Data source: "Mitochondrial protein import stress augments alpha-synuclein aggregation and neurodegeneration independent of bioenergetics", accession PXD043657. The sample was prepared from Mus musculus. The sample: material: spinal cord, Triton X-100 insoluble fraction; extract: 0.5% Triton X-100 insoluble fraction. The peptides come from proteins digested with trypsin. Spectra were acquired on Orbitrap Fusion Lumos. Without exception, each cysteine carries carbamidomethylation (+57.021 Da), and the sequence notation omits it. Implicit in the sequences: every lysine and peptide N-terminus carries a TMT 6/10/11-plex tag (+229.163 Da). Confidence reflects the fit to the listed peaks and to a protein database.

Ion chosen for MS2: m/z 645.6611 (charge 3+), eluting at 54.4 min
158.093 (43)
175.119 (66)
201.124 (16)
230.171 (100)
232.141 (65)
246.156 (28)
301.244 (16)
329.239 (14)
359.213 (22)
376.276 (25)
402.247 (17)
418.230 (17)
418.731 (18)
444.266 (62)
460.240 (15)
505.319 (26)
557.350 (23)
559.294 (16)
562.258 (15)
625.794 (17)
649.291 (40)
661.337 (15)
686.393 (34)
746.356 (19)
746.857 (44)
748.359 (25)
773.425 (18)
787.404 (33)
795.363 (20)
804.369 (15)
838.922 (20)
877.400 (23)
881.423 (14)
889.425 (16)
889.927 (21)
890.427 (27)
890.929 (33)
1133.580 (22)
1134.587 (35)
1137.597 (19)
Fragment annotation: 175.119 y1; 232.141 y2; 562.258 y5; 649.291 y6; 748.359 y7; 877.400 y8; 746.356 y13^2; 329.239 b1; 444.266 b2; 557.350 b3; 686.393 b4; 773.425 b5; 158.093 y1-17; 795.363 y14-17^2; 301.244 a1; 230.171 tag ion
Proposed peptide: VDLESEREVSSNEGR, 99%
Monoisotopic mass: 1933.9544 Da
Error: +3.6 ppm
Backbone bonds with an ion: 11 of 14
Source protein: Ras-related protein Rap-2a (Rap2a, Q80ZJ1)